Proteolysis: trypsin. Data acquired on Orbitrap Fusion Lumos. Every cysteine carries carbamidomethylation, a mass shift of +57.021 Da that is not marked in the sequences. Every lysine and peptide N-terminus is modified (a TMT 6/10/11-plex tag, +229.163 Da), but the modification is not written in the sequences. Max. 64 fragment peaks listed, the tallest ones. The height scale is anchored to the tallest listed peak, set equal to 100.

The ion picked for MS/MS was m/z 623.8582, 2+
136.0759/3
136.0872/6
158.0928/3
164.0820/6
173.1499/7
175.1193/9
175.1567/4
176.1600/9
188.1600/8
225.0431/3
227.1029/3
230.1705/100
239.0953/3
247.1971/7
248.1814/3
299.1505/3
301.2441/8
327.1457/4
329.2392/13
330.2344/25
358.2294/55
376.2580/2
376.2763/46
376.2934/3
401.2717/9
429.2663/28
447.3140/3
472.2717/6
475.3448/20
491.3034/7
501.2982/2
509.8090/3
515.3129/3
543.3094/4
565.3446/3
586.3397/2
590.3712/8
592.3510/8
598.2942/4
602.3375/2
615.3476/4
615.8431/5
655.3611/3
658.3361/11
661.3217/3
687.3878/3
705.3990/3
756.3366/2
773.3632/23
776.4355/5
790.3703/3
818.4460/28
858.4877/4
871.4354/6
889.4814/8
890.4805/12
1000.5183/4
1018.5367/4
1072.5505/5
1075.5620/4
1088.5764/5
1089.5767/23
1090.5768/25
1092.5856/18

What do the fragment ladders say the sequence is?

The precursor ion (m/z 623.8582, charge 2+) has a neutral mass of 1245.702 Da.

From a start of water plus a proton (19.018), the y ions read from the C-terminal end:
y1 376.2763: +357.2585 = K(+229.16)
y2 491.3034: +115.0271 = D
y3 592.3510: +101.0476 = T
y5 818.4460: +226.0950 = maybe E + P; order not shown
y6 889.4814: +71.0354 = A
From the final y ion to the full peptide (MH+): 357.23 = Q with the terminal +229.16

The b ladder begins at 1.007 (a proton) and is read from the N-terminus:
b1 358.2294: +357.2221 = Q with the terminal +229.16
b2 429.2663: +71.0369 = A
b4 655.3611: +226.0948 = maybe E + P; order not shown
b6 871.4354: +216.0743 = maybe D + T, or E + S; order not shown
MH+ - H2O - last b ion: 357.26 = K(+229.16)

So far the sequence reads QA(226.0948 Da)TDK, with masses in place of the unread parts.

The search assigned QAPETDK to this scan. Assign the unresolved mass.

226.0948 = PE (calculated 226.095)
Peptide mass: 1245.697 Da (calculated).

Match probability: 0.99
Explained peaks:
230.1705 → intact tag
358.2294 → b1
376.2763 → y1
818.4460 → y5
429.2663 → b2
330.2344 → a1
401.2717 → a2
889.4814 → y6
592.3510 → y3
491.3034 → y2
871.4354 → b6
615.3476 → precursor-NH3^2
655.3611 → b4